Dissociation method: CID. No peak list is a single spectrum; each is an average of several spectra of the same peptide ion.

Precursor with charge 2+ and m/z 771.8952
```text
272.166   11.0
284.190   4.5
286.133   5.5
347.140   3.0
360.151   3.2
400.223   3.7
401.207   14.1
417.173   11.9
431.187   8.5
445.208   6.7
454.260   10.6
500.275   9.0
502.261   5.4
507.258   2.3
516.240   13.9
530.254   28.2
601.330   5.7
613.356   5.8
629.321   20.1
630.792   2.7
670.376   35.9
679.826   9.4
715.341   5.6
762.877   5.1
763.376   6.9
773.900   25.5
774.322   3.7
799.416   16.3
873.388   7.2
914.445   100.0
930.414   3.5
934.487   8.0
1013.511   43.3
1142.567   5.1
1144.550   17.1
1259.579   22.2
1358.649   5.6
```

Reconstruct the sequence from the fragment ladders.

The precursor sits at m/z 771.8952 with charge 2+, so the neutral mass is 1541.776 Da.

y-ion series, C-terminus onward, starting at 19.018 (water plus a proton):
y2 272.166: +253.148 = possibly P + R (order not shown)
y3 401.207: +129.041 = E
y4 500.275: +99.068 = V
y5 613.356: +113.081 = L/I
y6 670.376: +57.020 = G
y7 799.416: +129.040 = E
y8 914.445: +115.029 = maybe D
y9 1013.511: +99.066 = V
y10 1144.550: +131.039 = M
y11 1259.579: +115.029 = D
y12 1358.649: +99.070 = V
Last y -> MH+ (whole peptide): 184.13 = possibly A + L/I (order not shown)

b ladder, read from the N-terminal end, beginning with a proton (1.007):
b 284.190: +283.183 = an unassigned stretch
b 530.254: +246.064 = possibly D + M (order not shown)
b 629.321: +99.067 = V
b 873.388: +244.067 = possibly D + E (order not shown)
b 930.414: +57.026 = G
b 1142.567: +212.153 = possibly L/I + V (order not shown)
Beyond the last b ion, up to the whole peptide (MH+, less water): 382.21 = an unassigned stretch

Partial sequence: [gap 184.13]VDMV[gap 115.029]EGLVE[gap 253.148]. L is written for L/I.

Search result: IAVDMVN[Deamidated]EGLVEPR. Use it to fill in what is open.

Gap 184.13 -> IA (184.121)
Gap 115.029 -> N[Deamidated] (115.027)
Gap 253.148 -> PR (253.154)
The peptide's calculated mass is 1541.776 Da.

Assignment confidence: 0.99
Fragment assignments:
272.166: y2
401.207: y3
500.275: y4
613.356: y5
670.376: y6
799.416: y7
914.445: y8
1013.511: y9
507.258: y9++
1144.550: y10
1259.579: y11
1358.649: y12
679.826: y12++
715.341: y13++
284.190: b3
530.254: b5
629.321: b6
873.388: b8
930.414: b9
1142.567: b11
502.261: a5
601.330: a6
762.877: precursor-H2O++
763.376: precursor-NH3++
286.133: int. AVD
417.173: int. AVDM
445.208: int. VDMV